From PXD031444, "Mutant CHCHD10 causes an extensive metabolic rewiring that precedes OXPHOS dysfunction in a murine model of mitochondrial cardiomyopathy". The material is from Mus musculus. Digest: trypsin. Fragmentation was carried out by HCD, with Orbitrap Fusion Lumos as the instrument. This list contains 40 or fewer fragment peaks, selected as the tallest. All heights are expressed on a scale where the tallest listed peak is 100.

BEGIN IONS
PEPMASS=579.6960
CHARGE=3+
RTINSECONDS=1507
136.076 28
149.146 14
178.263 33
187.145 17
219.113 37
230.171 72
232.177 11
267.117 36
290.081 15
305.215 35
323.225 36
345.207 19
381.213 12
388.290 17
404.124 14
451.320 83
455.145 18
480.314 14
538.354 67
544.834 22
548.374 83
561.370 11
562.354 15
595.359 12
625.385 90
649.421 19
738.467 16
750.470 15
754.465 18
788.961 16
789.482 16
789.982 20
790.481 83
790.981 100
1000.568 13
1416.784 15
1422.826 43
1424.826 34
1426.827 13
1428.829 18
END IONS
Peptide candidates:
- (tmtpro)-K(tmtpro)SYTTPK(tmtpro) - 0.99
Modified residues: a TMTpro tag on the N-terminus, a TMTpro tag on K1 and a TMTpro tag on K7
Monoisotopic mass: 1736.0654 Da
Precursor error: +0.4 ppm
Share of listed intensity explained: 25%
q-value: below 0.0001
Assignments: 451.32 [y1] | 548.37 [y2] | 649.42 [y3] | 750.47 [y4] | 1000.57 [y6] | 544.83 [b4(2+)] | 595.36 [b5(2+)] | 136.08 [imm(Y)] | 305.22 [whole tag]